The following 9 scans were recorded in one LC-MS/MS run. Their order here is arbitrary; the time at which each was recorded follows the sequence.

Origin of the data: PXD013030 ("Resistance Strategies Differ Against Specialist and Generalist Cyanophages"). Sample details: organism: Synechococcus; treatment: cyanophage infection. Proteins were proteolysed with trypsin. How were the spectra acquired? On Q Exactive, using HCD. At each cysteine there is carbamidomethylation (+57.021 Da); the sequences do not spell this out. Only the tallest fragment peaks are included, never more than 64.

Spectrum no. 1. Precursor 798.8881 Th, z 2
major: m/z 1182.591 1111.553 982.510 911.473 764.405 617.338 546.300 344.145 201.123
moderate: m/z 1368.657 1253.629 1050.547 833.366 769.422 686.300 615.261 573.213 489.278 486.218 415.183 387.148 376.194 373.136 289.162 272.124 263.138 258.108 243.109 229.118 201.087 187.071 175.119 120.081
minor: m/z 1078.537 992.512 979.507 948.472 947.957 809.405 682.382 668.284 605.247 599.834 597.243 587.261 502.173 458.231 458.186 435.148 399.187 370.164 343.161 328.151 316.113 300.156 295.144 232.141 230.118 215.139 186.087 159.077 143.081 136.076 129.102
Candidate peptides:
  DIDAAEAFFAGLSGGR: secure, 99%
Ions assigned: {"y1 +R": 175.119, "y2 +G": 232.141, "y3 +G": 289.162, "y4 +S": 376.194, "y5 +L": 489.278, "y6 +G": 546.300, "y7 +A": 617.338, "y8 +F": 764.405, "y9 +F": 911.473, "y10 +A": 982.510, "y11 +E": 1111.553, "y12 +A": 1182.591, "y13 +A": 1253.629, "y14 +D": 1368.657, "b2 +DI": 229.118, "b3 +D": 344.145, "b4 +A": 415.183, "b5 +A": 486.218, "b6 +E": 615.261, "b7 +A": 686.300, "b8 +F": 833.366, "b7-H2O": 668.284, "a2": 201.123, "internal-AA": 143.081, "internal-DA-CO": 159.077, "internal-DA": 187.071, "internal-AE": 201.087, "internal-DAA": 258.108, "internal-AAE": 272.124, "internal-FF": 295.144, "internal-IDA": 300.156, "internal-AAEA": 343.161, "internal-DAAE": 387.148, "F immonium": 120.081}
Retention time: 226.7 min

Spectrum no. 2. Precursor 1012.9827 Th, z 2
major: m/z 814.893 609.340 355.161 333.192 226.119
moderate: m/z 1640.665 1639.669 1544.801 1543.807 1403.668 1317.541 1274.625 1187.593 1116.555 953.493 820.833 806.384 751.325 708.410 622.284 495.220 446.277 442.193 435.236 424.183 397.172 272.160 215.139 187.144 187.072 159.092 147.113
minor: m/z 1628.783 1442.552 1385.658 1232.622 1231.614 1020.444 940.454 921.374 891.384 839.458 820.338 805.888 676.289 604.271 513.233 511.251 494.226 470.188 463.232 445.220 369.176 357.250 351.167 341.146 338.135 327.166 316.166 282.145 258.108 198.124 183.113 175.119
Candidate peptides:
  [-17.0265]-QVADPQESAYNMVYLWK: probable, 90%
Ions assigned: {"y1 +K": 147.113, "y2 +W": 333.192, "y3 +L": 446.277, "y4 +Y": 609.340, "y5 +V": 708.410, "y7 +NM": 953.493, "y8 +Y": 1116.555, "y9 +A": 1187.593, "y10 +S": 1274.625, "y11 +E": 1403.668, "y13 +PQ": 1628.783, "y13(2+)": 814.893, "b3 +[-17.0265]-QVA": 282.145, "b4 +D": 397.172, "b5 +P": 494.226, "b6 +Q": 622.284, "b7 +E": 751.325, "b12": 1317.541, "y2-NH3": 316.166, "y11-H2O": 1385.658, "y13-H2O(2+)": 805.888, "y13-NH3(2+)": 806.384, "b6-H2O": 604.271, "b9-H2O": 891.384, "a2": 183.113, "a4": 369.176, "internal-AD": 187.072, "internal-PQ-CO": 198.124, "internal-PQ": 226.119, "internal-QE": 258.108, "internal-DPQ": 341.146, "internal-PQE": 355.161, "internal-PQES": 442.193, "internal-YLW": 463.232, "internal-DPQE": 470.188, "internal-PQESA": 513.233, "W immonium": 159.092}
Retention time: 224.7 min

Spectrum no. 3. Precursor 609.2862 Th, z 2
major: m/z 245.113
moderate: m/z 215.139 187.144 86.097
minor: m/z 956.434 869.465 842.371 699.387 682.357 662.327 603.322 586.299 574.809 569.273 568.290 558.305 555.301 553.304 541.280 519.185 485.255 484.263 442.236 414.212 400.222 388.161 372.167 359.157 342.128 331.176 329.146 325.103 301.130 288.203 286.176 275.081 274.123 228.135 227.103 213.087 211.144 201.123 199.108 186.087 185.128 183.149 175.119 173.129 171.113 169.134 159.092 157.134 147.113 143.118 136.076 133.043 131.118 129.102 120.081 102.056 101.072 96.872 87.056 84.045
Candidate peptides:
  TLANWICNPE: secure, 99%
Ions assigned: {"y2 +PE": 245.113, "y3 +N": 359.157, "y4 +C": 519.185, "b2 +TL": 215.139, "b3 +A": 286.176, "b4 +N": 400.222, "b5 +W": 586.299, "b6 +I": 699.387, "y2-H2O": 227.103, "y3-NH3": 342.128, "b5-H2O": 568.290, "b5-NH3": 569.273, "b6-NH3": 682.357, "b8-NH3": 956.434, "a2": 187.144, "a5": 558.305, "internal-LA-CO": 157.134, "internal-LA": 185.128, "internal-AN": 186.087, "internal-IC": 274.123, "internal-CN": 275.081, "internal-NW": 301.130, "internal-ANW": 372.167, "internal-NWI": 414.212, "internal-LANW": 485.255, "E-H2O immonium": 84.045, "L/I immonium": 86.097, "N immonium": 87.056, "E immonium": 102.056, "C(cam) immonium": 133.043, "W immonium": 159.092}
Retention time: 171.6 min

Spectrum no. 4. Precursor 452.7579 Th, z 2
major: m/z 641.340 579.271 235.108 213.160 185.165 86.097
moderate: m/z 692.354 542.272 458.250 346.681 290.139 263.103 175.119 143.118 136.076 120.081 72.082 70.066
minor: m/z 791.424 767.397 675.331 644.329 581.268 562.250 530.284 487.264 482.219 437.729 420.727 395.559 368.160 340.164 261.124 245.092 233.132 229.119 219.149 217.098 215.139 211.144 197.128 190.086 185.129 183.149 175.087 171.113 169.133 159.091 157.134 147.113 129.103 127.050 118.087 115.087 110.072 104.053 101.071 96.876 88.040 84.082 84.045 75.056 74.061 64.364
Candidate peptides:
  LVLPFCR: secure, 99%
Ions assigned: {"y1 +R": 175.119, "y3 +FC": 482.219, "y4 +P": 579.271, "y4(2+)": 290.139, "y5 +L": 692.354, "y5(2+)": 346.681, "y6 +V": 791.424, "b2 +LV": 213.160, "y4-NH3": 562.250, "y5-NH3": 675.331, "a2": 185.165, "internal-LP-CO": 183.149, "internal-LP": 211.144, "P immonium": 70.066, "V immonium": 72.082, "L/I immonium": 86.097, "F immonium": 120.081}
Retention time: 154.0 min

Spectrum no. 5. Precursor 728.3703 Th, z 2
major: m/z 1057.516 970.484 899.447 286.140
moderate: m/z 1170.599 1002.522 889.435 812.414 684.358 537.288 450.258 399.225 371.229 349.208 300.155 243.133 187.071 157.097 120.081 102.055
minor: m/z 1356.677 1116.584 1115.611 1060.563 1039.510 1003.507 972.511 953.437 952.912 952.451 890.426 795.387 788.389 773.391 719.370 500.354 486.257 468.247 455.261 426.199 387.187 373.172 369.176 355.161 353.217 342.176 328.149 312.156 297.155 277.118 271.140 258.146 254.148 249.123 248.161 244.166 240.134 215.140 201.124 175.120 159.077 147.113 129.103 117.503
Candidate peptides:
  VGELSASQFSTTTK: secure, 99%
Ions assigned: {"y1 +K": 147.113, "y2 +T": 248.161, "y3 +T": 349.208, "y4 +T": 450.258, "y5 +S": 537.288, "y6 +F": 684.358, "y7 +Q": 812.414, "y8 +S": 899.447, "y9 +A": 970.484, "y10 +S": 1057.516, "y11 +L": 1170.599, "y13 +GE": 1356.677, "b2 +VG": 157.097, "b3 +E": 286.140, "b4 +L": 399.225, "b5 +S": 486.257, "y7-NH3": 795.387, "y10-H2O": 1039.510, "b5-H2O": 468.247, "a2": 129.103, "a3": 258.146, "a4": 371.229, "prec-H2O(2+)": 719.370, "internal-SA": 159.077, "internal-GE": 187.071, "internal-LS": 201.124, "internal-EL-CO": 215.140, "internal-EL": 243.133, "internal-GEL": 300.155, "internal-GELS": 387.187, "E immonium": 102.055, "F immonium": 120.081}
Another precursor seems to contribute: AAAGALITNTNSQPK (2+, m/z 728.90): y2 244.166, b4 271.140, b5 342.176, b6 455.261, y7 788.389, y8 889.435, y9 1002.522, y10 1115.611
Retention time: 110.4 min

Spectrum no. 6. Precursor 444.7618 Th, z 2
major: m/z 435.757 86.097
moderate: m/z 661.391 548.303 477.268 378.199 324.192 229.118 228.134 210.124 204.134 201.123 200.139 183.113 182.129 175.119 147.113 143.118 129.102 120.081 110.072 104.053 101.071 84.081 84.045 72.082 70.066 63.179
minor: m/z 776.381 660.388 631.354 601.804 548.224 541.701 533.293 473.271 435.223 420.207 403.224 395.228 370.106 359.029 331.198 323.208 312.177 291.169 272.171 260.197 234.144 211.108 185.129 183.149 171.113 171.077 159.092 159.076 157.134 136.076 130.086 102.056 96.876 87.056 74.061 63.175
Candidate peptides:
  QVIAVSSGK: secure, 99%
Ions assigned: {"y1 +K": 147.113, "y2 +G": 204.134, "y3 +S": 291.169, "y4 +S": 378.199, "y5 +V": 477.268, "y6 +A": 548.303, "y7 +I": 661.391, "y7(2+)": 331.198, "b2 +QV": 228.134, "y1-H2O": 129.102, "y1-NH3": 130.086, "b2-H2O": 210.124, "b2-NH3": 211.108, "b3-H2O": 323.208, "b3-NH3": 324.192, "b4-NH3": 395.228, "a1": 101.071, "a2": 200.139, "prec-H2O(2+)": 435.757, "internal-AV-CO": 143.118, "internal-IA-CO": 157.134, "internal-AV": 171.113, "internal-IA": 185.129, "V immonium": 72.082, "Q-NH3 immonium": 84.045, "K-NH3 immonium": 84.081, "L/I immonium": 86.097}
Retention time: 60.3 min

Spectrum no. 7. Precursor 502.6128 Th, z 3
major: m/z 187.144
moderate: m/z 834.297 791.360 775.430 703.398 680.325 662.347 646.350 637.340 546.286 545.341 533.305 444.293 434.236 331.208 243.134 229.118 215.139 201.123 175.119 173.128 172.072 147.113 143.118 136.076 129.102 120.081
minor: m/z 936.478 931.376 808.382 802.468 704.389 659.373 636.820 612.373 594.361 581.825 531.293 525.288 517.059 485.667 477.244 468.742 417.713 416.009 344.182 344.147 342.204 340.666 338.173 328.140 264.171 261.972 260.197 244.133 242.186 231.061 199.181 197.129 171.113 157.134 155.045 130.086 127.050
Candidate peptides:
  TLELLKQPGSYEK: secure, 99%
Ions assigned: {"y1 +K": 147.113, "y6": 680.325, "y6(2+)": 340.666, "y7 +Q": 808.382, "y8 +K": 936.478, "y8(2+)": 468.742, "y9(2+) +L": 525.288, "y10(2+) +L": 581.825, "y11(2+) +E": 646.350, "b2 +TL": 215.139, "b3 +E": 344.182, "y1-H2O": 129.102, "y1-NH3": 130.086, "y7-NH3": 791.360, "y11-H2O(2+)": 637.340, "b2-H2O": 197.129, "a2": 187.144, "Y immonium": 136.076}
Retention time: 118.0 min

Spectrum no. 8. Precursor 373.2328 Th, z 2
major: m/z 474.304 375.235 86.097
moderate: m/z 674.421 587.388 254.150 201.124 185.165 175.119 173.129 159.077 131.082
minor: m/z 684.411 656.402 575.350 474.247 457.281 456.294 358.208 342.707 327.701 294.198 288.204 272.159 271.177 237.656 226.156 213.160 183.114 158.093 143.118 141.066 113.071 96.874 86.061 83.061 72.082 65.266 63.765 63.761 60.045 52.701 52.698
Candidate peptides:
  ASLVSLR: secure, 99%
Ions assigned: {"y1 +R": 175.119, "y2 +L": 288.204, "y3 +S": 375.235, "y4 +V": 474.304, "y4(2+)": 237.656, "y5 +L": 587.388, "y5(2+)": 294.198, "y6 +S": 674.421, "b2 +AS": 159.077, "b3 +L": 272.159, "y1-NH3": 158.093, "y2-NH3": 271.177, "y3-NH3": 358.208, "y4-H2O": 456.294, "y4-NH3": 457.281, "b2-H2O": 141.066, "b3-H2O": 254.150, "a2": 131.082, "internal-SL-CO": 173.129, "internal-SL-H2O": 183.114, "internal-LV-CO": 185.165, "internal-SL": 201.124, "internal-LV": 213.160, "S immonium": 60.045, "V immonium": 72.082, "L/I immonium": 86.097}
Retention time: 96.3 min

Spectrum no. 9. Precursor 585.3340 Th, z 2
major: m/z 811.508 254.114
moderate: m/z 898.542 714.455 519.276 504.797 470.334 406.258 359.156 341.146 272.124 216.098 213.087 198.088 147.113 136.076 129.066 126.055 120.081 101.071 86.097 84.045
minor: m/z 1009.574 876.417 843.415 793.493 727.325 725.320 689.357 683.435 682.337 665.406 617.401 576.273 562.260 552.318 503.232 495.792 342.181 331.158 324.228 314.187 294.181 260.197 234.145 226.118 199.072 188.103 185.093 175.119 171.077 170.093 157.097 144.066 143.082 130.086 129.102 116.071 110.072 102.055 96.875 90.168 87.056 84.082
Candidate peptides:
  [+42.0106]-TQSPPFPLLK: secure, 99%
Ions assigned: {"y1 +K": 147.113, "y2 +L": 260.197, "y4 +PL": 470.334, "y5 +F": 617.401, "y6 +P": 714.455, "y7 +P": 811.508, "y7(2+)": 406.258, "y8 +S": 898.542, "b1 +[+42.0106]-T": 144.066, "b2 +Q": 272.124, "b3 +S": 359.156, "y1-H2O": 129.102, "y1-NH3": 130.086, "y9-NH3": 1009.574, "y9-H2O(2+)": 504.797, "b2-H2O": 254.114, "b3-H2O": 341.146, "a1": 116.071, "a3": 331.158, "internal-SP-CO": 157.097, "internal-SP": 185.093, "internal-QS-CO": 188.103, "internal-QS-H2O": 198.088, "internal-QS": 216.098, "internal-PLL": 324.228, "internal-PPF": 342.181, "internal-PPFPL": 552.318, "internal-PPFPLL": 665.406, "Q-NH3 immonium": 84.045, "K-NH3 immonium": 84.082, "L/I immonium": 86.097, "Q immonium": 101.071, "F immonium": 120.081}
Retention time: 188.3 min